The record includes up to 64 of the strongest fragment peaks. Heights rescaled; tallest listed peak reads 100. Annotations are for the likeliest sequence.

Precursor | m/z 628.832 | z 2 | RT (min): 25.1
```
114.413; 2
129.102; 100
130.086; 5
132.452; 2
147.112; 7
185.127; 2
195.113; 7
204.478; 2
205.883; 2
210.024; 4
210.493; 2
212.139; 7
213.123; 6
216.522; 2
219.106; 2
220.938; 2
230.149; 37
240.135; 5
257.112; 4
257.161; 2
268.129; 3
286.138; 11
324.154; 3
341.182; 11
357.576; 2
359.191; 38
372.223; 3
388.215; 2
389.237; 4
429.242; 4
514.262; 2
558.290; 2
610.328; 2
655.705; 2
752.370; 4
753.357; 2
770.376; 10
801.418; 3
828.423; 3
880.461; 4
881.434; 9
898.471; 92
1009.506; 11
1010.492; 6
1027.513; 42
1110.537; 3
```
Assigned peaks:
  129.10 y1-H2O+
  130.09 y1-NH3+
  147.11 y1+
  212.14 b2-H2O+
  213.12 b2-NH3+
  230.15 b2+
  257.16 y2-H2O+
  341.18 b3-H2O+
  359.19 b3+
  372.22 y3+
  429.24 y4+
  514.26 y9++
  558.29 y5+
  801.42 y7+
  828.42 b7+
  880.46 y8-H2O+
  898.47 y8+
  1009.51 y9-H2O+
  1010.49 y9-NH3+
  1027.51 y9+
Proposed peptides:
* TKEPSREGPQK (0.99)
Formula: C52H89N17O19
Calculated mass: 1255.6521 Da
Matched intensity: 80%
Protein match: UDP-glucose:glycoprotein glucosyltransferase 1 (UGGT1, Q9NYU2)
Neutral mass: 1255.649 Da
Order not shown by the fragments: T1-K2, S5-R6, P9-Q10

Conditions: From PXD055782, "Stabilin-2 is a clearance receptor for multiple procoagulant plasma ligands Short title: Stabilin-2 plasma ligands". Derived from Homo sapiens. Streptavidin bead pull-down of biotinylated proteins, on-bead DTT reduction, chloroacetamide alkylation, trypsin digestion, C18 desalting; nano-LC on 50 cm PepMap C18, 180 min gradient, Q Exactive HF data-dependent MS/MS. Sample details: material: cultured cells incubated with human plasma; treatment: human plasma and biotin (TurboID proximity labeling); extract: streptavidin pull-down of biotinylated proteins. The sample was digested using trypsin. Ion dissociation was performed by HCD.